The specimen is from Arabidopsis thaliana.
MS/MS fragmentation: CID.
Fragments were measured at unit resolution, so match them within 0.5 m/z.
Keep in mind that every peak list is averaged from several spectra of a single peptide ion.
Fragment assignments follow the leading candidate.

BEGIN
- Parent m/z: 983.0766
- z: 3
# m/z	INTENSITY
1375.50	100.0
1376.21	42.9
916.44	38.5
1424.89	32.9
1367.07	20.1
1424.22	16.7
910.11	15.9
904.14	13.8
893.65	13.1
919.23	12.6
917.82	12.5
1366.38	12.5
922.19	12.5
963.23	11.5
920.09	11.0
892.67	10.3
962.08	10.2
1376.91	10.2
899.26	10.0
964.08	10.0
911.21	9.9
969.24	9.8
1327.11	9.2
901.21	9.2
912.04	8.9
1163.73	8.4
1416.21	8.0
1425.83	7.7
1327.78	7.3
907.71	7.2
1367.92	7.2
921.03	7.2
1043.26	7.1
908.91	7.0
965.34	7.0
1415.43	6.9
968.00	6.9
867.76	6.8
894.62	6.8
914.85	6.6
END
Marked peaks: y7 (919.23) | y23++ (1376.21) | y24++ (1424.89) | y7-H2O (901.21)
ID: [+28.0313]-APPPVQIVDIN[+0.9840]HDDEDDES[+79.9663]DDEFAR
Match confidence: 0.25
Close rivals: [+28.0313]-APPPVQ[+0.9840]IVDINHDDEDDES[+79.9663]DDEFAR, probability 0.25; EGNGIEEADKNGDNGAFS[+79.9663]SFQQHSSNK, probability 0.15